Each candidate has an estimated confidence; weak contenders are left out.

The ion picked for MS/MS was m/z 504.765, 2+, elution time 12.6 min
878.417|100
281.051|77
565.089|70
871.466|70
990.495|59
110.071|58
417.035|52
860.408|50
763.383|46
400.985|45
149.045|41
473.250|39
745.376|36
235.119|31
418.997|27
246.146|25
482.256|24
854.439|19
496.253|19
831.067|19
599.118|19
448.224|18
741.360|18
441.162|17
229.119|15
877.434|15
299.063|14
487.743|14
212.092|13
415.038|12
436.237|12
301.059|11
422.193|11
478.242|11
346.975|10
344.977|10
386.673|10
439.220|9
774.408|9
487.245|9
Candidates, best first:
  HPKNSAQNL | 99%
Chemical formula: C42H69N15O14 | Calculated mass: 1007.5148 Da | Bonds covered: 4 of 8 | Species: Homo sapiens | Measured neutral mass: 1007.515 Da
Peaks accounted for: immonium H at 110.071 | y2-NH3 at 229.119 | b2 at 235.119 | y2 at 246.146 | y8++ at 436.237 | b8++ at 439.220 | precursor-NH3++ at 496.253 | b7-H2O at 745.376 | b7 at 763.383 | y7 at 774.408 | y8-NH3 at 854.439 | b8-NH3 at 860.408 | y8 at 871.466 | b8 at 877.434

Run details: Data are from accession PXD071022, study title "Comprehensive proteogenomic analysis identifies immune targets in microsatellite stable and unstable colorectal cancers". The sample was prepared from Homo sapiens. Sample conditions: material: primary tumor tissue (colon); clinical group: colorectal adenocarcinoma; extract: HLA class I peptides (W6/32 immunoprecipitation). No digest: the peptides were measured without adding a protease. Acquisition was done on Orbitrap Ascend.